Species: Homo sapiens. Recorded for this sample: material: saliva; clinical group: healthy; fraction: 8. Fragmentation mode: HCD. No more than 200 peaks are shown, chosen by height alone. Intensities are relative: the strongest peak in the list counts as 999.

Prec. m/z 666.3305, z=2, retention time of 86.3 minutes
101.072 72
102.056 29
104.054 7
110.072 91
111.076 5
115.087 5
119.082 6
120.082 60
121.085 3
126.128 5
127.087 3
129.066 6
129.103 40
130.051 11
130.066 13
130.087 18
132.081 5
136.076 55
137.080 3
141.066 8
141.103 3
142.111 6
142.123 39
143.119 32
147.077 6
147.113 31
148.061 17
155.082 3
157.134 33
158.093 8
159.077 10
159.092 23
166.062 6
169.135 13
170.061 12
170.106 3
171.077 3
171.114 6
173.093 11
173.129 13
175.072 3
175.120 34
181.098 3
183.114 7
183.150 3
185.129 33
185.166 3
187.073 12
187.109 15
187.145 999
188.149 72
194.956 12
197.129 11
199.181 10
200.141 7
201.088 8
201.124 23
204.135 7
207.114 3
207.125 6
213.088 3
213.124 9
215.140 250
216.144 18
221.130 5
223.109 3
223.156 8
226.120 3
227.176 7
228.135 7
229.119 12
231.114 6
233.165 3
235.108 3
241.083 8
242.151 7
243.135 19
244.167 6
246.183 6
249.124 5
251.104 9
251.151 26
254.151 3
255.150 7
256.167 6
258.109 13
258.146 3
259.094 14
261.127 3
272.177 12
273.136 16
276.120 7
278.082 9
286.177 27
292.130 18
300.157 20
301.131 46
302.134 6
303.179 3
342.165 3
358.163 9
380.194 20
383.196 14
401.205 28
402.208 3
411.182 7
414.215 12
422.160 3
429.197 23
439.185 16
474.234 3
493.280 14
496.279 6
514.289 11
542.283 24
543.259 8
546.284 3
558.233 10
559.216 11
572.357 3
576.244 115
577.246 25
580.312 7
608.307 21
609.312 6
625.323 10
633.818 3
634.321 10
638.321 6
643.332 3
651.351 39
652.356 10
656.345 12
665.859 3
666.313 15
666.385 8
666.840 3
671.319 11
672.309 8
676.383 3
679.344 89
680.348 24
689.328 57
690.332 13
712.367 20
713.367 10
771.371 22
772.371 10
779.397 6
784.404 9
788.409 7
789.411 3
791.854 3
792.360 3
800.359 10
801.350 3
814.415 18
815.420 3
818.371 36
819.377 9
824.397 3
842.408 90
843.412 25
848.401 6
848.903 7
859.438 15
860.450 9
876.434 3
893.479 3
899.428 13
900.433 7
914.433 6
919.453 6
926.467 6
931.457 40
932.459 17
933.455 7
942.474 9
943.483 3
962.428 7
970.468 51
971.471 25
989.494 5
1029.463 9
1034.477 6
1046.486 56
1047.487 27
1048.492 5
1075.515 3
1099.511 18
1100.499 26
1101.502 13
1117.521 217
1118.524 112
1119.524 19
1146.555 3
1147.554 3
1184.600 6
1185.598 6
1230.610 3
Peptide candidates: {"TIADLELHYQE": "99%"}
Mods: none | Share of listed intensity explained: 69% | Backbone bonds with an ion: 10 of 10 | Observed mass: 1330.646 Da | Residues whose order the peaks leave open: none
Fragment assignments:
- 101.07: Imm-Q
- 102.06: Imm-E
- 110.07: Imm-H
- 111.08: Imm-H iso1
- 130.05: y1-H2O+
- 136.08: Imm-Y
- 137.08: Imm-Y iso1
- 148.06: y1+
- 157.13: internal IA-CO
- 159.08: internal AD-CO
- 185.13: internal IA
- 187.07: internal AD
- 187.15: a2+
- 188.15: a2+ iso1
- 197.13: b2-H2O+
- 201.12: internal DL-CO
- 215.14: b2+
- 216.14: b2+ iso1
- 223.16: internal LH-CO
- 229.12: internal DL
- 243.14: internal LE
- 251.15: internal LH
- 258.11: y2-H2O+
- 259.09: y2-NH3+
- 273.14: internal HY-CO
- 276.12: y2+
- 286.18: b3+
- 292.13: internal YQ
- 300.16: internal IAD
- 301.13: internal HY
- 302.13: internal HY iso1
- 358.16: internal DLE
- 380.19: internal ELH
- 383.20: b4-H2O+
- 401.21: b4+
- 402.21: b4+ iso1
- 414.22: internal LHY
- 422.16: y3-NH3+
- 429.20: internal ADLE
- 439.19: y3+
- 493.28: internal LELH
- 496.28: b5-H2O+
- 514.29: b5+
- 543.26: internal ELHY
- 558.23: y4-H2O+
- 559.22: y4-NH3+
- 576.24: y4+
- 577.25: y4+ iso1
- 625.32: b6-H2O+
- 643.33: b6+
- 671.32: y5-H2O+
- 689.33: y5+
- 690.33: y5+ iso1
- 800.36: y6-H2O+
- 801.35: y6-NH3+
- 818.37: y6+
- 819.38: y6+ iso1
- 893.48: b8+
- 914.43: y7-NH3+
- 931.46: y7+
- 932.46: y7+ iso1
- 933.46: y7+ iso2
- 1029.46: y8-NH3+
- 1046.49: y8+
- 1047.49: y8+ iso1
- 1048.49: y8+ iso2
- 1099.51: y9-H2O+
- 1100.50: y9-NH3+
- 1101.50: y9-NH3+ iso1
- 1117.52: y9+
- 1118.52: y9+ iso1
- 1119.52: y9+ iso2
- 1184.60: b10+
- 1185.60: b10+ iso1
- 1230.61: y10+